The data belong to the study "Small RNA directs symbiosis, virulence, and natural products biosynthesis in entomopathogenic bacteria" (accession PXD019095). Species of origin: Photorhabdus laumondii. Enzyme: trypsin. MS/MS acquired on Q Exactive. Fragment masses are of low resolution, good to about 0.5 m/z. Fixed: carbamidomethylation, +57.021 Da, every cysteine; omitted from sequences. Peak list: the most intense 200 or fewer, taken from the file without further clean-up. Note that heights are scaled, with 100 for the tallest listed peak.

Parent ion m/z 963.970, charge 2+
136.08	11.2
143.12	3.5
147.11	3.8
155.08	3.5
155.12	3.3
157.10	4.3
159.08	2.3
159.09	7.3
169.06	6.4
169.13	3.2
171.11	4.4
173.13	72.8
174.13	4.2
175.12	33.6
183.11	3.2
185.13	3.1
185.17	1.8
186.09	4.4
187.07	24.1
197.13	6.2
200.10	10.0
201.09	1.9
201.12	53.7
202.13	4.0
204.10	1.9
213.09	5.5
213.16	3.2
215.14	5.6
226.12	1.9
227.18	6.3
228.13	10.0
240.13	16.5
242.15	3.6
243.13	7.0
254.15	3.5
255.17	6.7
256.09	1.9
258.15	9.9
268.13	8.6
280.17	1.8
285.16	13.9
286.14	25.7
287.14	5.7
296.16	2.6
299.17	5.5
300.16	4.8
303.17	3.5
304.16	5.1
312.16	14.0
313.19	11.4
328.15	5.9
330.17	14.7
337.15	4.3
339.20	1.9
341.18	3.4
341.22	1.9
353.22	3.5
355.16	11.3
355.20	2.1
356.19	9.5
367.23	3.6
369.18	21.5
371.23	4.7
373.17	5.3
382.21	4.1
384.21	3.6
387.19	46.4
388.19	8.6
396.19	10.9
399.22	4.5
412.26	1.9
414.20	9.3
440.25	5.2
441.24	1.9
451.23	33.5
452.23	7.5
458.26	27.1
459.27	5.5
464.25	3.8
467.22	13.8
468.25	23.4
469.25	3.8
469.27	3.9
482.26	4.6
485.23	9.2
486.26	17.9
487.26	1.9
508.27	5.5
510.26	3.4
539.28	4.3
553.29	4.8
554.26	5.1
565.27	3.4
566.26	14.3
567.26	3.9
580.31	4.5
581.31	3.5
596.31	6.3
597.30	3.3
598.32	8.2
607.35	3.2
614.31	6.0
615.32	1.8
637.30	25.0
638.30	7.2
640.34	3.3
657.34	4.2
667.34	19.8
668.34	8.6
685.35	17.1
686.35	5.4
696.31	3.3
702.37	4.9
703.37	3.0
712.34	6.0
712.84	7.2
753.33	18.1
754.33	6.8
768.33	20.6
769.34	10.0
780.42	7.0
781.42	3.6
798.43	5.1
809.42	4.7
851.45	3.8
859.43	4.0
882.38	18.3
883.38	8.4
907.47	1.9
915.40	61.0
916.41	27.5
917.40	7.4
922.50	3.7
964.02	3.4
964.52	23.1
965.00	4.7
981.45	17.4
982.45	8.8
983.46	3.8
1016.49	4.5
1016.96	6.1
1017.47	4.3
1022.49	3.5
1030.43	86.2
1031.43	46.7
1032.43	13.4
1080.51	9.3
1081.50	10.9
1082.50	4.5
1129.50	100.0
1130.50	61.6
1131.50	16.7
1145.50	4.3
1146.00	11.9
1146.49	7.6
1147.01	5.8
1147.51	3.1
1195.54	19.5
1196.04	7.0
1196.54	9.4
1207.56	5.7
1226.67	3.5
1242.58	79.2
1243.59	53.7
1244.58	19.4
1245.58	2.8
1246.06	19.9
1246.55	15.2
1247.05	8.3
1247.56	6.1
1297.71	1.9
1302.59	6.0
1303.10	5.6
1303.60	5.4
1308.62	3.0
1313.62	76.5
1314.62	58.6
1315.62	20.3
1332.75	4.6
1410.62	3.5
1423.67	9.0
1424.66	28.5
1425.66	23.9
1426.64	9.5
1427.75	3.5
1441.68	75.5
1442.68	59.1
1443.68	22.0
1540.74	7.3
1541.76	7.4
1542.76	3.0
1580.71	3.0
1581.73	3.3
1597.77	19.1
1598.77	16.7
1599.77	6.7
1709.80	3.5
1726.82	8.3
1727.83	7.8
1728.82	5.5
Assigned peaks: 175.12 -> y1+, 304.16 -> y2+, 451.23 -> y3+, 598.32 -> y4+, 1031.43 -> y8+, 1145.50 -> y9+, 1242.58 -> y10+, 1313.62 -> y11+, 1410.62 -> y12+, 614.31 -> b5+, 685.35 -> b6+, 157.10 -> y1-H2O+, 286.14 -> y2-H2O+, 580.31 -> y4-H2O+, 780.42 -> y6-NH3+, 851.45 -> y7-NH3+, 254.15 -> b2-NH3+, 596.31 -> b5-H2O+, 667.34 -> b6-H2O+, 243.13 -> a2+, 136.08 -> immonium Y, 452.23 -> y3+ 13C, 615.32 -> b5+ 13C, 686.35 -> b6+ 13C, 781.42 -> y6-NH3+ 13C, 1032.43 -> y8+ 13C, 1243.59 -> y10+ 13C, 1314.62 -> y11+ 13C
Putative peptide: RNFVPAPNYAQAFM[+15.9949]ER (prob. 0.98)
Formula: C86H127N25O24S; Calculated monoisotopic mass: 1925.9207 Da; Bonds covered: 9 of 15; Source protein: RNA helicase (hrpA, A0A6L9JGR8); Protein positions: 863-878; Protein's organism: Photorhabdus laumondii; Neutral mass: 1925.925 Da